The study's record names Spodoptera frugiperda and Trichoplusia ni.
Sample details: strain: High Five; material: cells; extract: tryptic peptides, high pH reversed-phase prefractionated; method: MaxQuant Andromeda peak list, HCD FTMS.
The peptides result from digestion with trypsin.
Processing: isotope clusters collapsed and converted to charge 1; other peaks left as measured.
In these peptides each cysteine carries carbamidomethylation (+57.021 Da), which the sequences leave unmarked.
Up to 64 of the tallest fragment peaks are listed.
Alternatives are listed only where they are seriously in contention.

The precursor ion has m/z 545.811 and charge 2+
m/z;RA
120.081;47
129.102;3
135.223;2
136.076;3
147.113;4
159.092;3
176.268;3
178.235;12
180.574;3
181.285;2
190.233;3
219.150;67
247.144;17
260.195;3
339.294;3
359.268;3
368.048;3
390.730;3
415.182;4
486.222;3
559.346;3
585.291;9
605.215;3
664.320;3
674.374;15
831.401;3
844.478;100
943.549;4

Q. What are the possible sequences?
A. FVGIDAEVIK
Conf.: almost certain, 99%
Other candidates: n/a

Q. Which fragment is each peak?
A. 147.113 (y1) | 260.195 (y2) | 359.268 (y3) | 559.346 (y5) | 674.374 (y6) | 844.478 (y8) | 943.549 (y9) | 247.144 (b2) | 129.102 (y1-H2O) | 219.150 (a2) | 415.182 (int DAEV) | 120.081 (immonium F)

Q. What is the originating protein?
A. methenyltetrahydrofolate cyclohydrolase (LOC113503426, A0A7E5WKH7, Trichoplusia ni), residues 92 to 101.

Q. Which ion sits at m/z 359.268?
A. Identity of m/z 359.268: y3 - the last 3 residues (VIK), charge 1+.

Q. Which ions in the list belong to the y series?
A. y1, y2, y3, y5, y6, y8 and y9.